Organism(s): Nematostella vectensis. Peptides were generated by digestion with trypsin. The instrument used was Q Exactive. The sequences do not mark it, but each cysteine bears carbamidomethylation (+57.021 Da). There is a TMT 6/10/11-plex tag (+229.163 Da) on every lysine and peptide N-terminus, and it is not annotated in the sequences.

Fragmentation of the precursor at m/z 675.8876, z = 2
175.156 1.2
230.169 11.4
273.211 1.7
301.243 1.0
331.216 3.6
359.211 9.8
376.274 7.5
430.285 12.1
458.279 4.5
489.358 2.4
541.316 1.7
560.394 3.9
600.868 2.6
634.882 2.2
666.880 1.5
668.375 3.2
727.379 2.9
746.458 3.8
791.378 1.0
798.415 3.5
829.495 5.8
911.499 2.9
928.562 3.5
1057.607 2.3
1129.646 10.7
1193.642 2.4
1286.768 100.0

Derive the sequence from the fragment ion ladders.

Given a precursor m/z of 675.8876 and a charge of 2+, the neutral mass equals 1349.761 Da.

From the C-terminus, the y series, with water plus one proton (19.018) as its origin:
y1 376.274: +357.256 = K(+229.16)
y2 489.358: +113.084 = L/I
y3 560.394: +71.036 = A
y 746.458: +186.064 = a gap, perhaps W, or A + D, or E + G
End of the y ladder to MH+: 604.31 = residues left unassigned

From the N-terminus, the b series, with one proton (1.007) as its origin:
b1 359.211: +358.204 = E with the terminal +229.16
b2 458.279: +99.068 = V
b 791.378: +333.099 = a gap, perhaps M(+15.99) + W
What is left from the last b ion to MH+ less water: 541.38 = residues left unassigned

Given the precursor mass, the b ion at 458.279 and the y ion at 746.458 break bonds that are 147.04 apart: M(+15.99)

These steps get as far as EVM[Oxidation][186.064]ALK, leaving the gaps open. L = Leu or Ile.

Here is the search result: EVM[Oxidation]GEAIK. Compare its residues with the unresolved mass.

GE accounts for the 186.064 gap (calc. 186.064).
Calculated mass 1349.763 Da; observed 1349.761 Da.

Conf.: 99%
Ions assigned:
intact tag	230.169
a(1)	331.216
b(1)	359.211
y(1)	376.274
a(2)	430.285
b(2)	458.279
y(2)	489.358
b(3)-CH4SO	541.316
y(3)	560.394
p-H2O 2+	666.880
b(5)-CH4SO	727.379
y(5)	746.458
b(5)	791.378
b(6)-CH4SO	798.415
y(6)-CH4SO	829.495
b(7)-CH4SO	911.499
y(7)-CH4SO	928.562